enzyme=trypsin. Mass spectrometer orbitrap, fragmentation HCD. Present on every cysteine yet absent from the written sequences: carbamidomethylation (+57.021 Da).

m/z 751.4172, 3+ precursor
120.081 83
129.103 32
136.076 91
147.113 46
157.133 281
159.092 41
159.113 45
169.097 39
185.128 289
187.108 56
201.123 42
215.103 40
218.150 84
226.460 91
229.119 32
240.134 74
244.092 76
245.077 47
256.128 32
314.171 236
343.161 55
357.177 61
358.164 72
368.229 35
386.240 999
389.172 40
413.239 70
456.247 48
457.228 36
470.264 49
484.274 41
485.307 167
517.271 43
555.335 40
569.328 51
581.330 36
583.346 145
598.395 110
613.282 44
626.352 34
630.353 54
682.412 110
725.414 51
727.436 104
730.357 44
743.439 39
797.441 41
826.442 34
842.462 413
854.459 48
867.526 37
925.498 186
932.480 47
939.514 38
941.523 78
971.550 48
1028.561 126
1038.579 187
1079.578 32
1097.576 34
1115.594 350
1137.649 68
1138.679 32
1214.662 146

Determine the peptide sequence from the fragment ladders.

Neutral precursor mass: 2251.230 Da, from m/z 751.4172 at charge 3+.

y fragments, read from the C-terminus, starting with one water and one proton (19.018):
y1 147.113: +128.095 = K
y2 218.150: +71.037 = A
y4 386.240: +168.090 = maybe A + P; order not shown
y5 485.307: +99.067 = V
y6 598.395: +113.088 = L/I
y7 727.436: +129.041 = E
y8 842.462: +115.026 = D
y9 941.523: +99.061 = V
y10 1028.561: +87.038 = S
y11 1115.594: +87.033 = S
y12 1214.662: +99.068 = V
Last y -> MH+ (whole peptide): 1037.58 = a gap, not read here

b ladder from the N-terminus, baseline proton = 1.007:
b2 185.128: +184.121 = maybe A + L/I; order not shown
b3 314.171: +129.043 = E
b4 413.239: +99.068 = V
b5 470.264: +57.025 = G
b6 583.346: +113.082 = L/I
b7 682.412: +99.066 = V
b8 797.441: +115.029 = D
b9 925.498: +128.057 = Q
b10 1038.579: +113.081 = L/I
b11 1137.649: +99.070 = V

Combined: <gap 184.121>EVGLVDQLVSSVDELV<gap 168.090>AK. These steps give only the mass of each gap. I and L are not distinguished.

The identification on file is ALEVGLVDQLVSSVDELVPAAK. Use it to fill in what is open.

184.121 = AL (calculated 184.121)
168.090 = PA (calculated 168.090)
Its calculated mass is 2251.231 Da, and the precursor gives 2251.230.

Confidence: 99%
Peak annotations:
mz,ion
129.103,y1-H2O
147.113,y1
157.133,a2
159.113,internal VS-CO
169.097,internal PA
185.128,b2
187.108,internal VS
201.123,y2-NH3
215.103,internal VD
218.150,y2
229.119,internal EV
240.134,internal PAA
244.092,internal DQ
245.077,internal DE
314.171,b3
343.161,internal VDQ
357.177,internal DQL
368.229,y4-H2O
386.240,y4
413.239,b4
456.247,internal LVDQ
457.228,internal VDEL
470.264,b5
485.307,y5
583.346,b6
598.395,y6
682.412,b7
727.436,y7
797.441,b8
826.442,y16-H2O++
842.462,y8
925.498,b9
941.523,y9
1028.561,y10
1038.579,b10
1097.576,y11-H2O
1115.594,y11
1137.649,b11
1214.662,y12